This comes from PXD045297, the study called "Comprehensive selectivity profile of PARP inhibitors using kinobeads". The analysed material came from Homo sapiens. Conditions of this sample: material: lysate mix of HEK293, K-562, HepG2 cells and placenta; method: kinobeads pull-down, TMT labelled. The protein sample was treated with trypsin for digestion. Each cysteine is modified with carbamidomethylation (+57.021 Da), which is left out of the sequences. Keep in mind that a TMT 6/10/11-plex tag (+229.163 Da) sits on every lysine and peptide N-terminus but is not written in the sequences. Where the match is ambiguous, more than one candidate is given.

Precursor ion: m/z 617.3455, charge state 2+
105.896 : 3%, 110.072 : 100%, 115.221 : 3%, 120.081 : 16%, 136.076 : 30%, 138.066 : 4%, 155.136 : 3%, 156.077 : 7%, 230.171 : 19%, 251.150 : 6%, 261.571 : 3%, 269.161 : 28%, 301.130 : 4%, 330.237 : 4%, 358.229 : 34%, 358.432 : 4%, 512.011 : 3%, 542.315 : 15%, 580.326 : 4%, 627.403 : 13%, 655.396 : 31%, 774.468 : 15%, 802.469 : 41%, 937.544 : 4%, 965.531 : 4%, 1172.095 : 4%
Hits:
  QPSLFYHL (98%)
PTMs: only the fixed ones; Elemental formula: C57[13C]4H89N12[15N]O14; Calculated mass: 1232.6756 Da; Cleavage: one end was not made by the enzyme
Annotation: {"269.16": "y2", "358.23": "b1", "542.32": "b3", "655.40": "b4", "802.47": "b5", "965.53": "b6", "251.15": "y2-H2O", "330.24": "a1", "627.40": "a4", "774.47": "a5", "301.13": "internal-YH", "110.07": "Imm-H", "120.08": "Imm-F", "136.08": "Imm-Y", "230.17": "cleaved tag"}